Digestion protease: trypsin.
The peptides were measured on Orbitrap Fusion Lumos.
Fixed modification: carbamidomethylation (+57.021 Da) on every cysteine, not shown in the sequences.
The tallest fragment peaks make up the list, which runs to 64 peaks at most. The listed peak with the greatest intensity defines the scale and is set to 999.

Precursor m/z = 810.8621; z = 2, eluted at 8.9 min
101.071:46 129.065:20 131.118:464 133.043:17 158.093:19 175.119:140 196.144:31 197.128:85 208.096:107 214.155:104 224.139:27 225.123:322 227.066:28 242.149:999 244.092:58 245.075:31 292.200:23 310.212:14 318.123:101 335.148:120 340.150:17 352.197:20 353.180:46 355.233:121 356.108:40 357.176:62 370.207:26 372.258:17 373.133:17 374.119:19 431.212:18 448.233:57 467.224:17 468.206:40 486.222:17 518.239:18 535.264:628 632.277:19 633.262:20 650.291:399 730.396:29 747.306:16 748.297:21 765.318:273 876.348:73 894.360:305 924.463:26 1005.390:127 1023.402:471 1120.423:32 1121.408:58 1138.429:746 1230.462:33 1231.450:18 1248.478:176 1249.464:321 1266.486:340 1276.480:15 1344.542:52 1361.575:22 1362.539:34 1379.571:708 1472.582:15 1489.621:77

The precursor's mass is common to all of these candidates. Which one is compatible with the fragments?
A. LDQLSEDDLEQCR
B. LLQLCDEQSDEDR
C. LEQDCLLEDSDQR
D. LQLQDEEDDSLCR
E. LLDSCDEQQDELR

Candidate D. The counts of b and y ions that match are 4 for A, 3 for B, 2 for C, 13 for D and 1 for E.

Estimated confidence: 99%
Labelled peaks:
  175.119 y1 +R
  335.148 y2 +C
  448.233 y3 +L
  535.264 y4 +S
  650.291 y5 +D
  765.318 y6 +D
  894.360 y7 +E
  1023.402 y8 +E
  1138.429 y9 +D
  1266.486 y10 +Q
  1379.571 y11 +L
  242.149 b2 +LQ
  355.233 b3 +L
  158.093 y1-NH3
  318.123 y2-NH3
  518.239 y4-NH3
  632.277 y5-H2O
  633.262 y5-NH3
  747.306 y6-H2O
  748.297 y6-NH3
  876.348 y7-H2O
  1005.390 y8-H2O
  1120.423 y9-H2O
  1121.408 y9-NH3
  1248.478 y10-H2O
  1249.464 y10-NH3
  1362.539 y11-NH3
  1489.621 y12-H2O
  224.139 b2-H2O
  225.123 b2-NH3
  214.155 a2
  227.066 internal DE-H2O
  244.092 internal QD
  245.075 internal DE
  356.108 internal DEE-H2O
  357.176 internal LQD
  370.207 internal QLQ
  373.133 internal QDE
  374.119 internal DEE
  101.071 immonium Q
  133.043 immonium C(cam)